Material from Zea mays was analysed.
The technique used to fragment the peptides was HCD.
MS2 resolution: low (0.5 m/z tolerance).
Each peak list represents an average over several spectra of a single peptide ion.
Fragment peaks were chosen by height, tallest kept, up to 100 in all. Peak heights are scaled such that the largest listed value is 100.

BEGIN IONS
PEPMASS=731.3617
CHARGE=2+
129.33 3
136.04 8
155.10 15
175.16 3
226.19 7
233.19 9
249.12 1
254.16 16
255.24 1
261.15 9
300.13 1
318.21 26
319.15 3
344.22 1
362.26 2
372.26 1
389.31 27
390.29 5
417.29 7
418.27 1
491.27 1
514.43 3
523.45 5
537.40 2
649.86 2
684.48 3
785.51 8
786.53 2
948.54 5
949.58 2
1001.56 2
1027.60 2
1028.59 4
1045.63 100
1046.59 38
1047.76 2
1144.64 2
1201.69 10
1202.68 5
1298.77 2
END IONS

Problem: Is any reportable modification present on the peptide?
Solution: No reportable modification.

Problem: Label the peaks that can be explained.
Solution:
175.16 y1
390.29 y3
537.40 y4
684.48 y5
785.51 y6
948.54 y7
1045.63 y8
523.45 y8++
1201.69 y10
261.15 b2
318.21 b3
417.29 b4
514.43 b5
1027.60 y8-H2O
1028.59 y8-NH3
233.19 a2
389.31 a4
418.27 b4 iso1
786.53 y6 iso1
949.58 y7 iso1
1046.59 y8 iso1
1202.68 y10 iso1

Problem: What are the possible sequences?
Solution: YPGVPYTFFSQR
Confidence in the match: 99%
Could also be: none

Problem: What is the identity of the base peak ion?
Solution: m/z 1045.63 is y8: the last 8 residues (PYTFFSQR), charge 1+.

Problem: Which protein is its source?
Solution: Phospholipase D alpha 1 (PLD1, Q43270), residues 169 to 180.

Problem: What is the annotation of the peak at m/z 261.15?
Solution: The peak at m/z 261.15 comes from b2, that is, the first 2 residues (YP), charge 1+.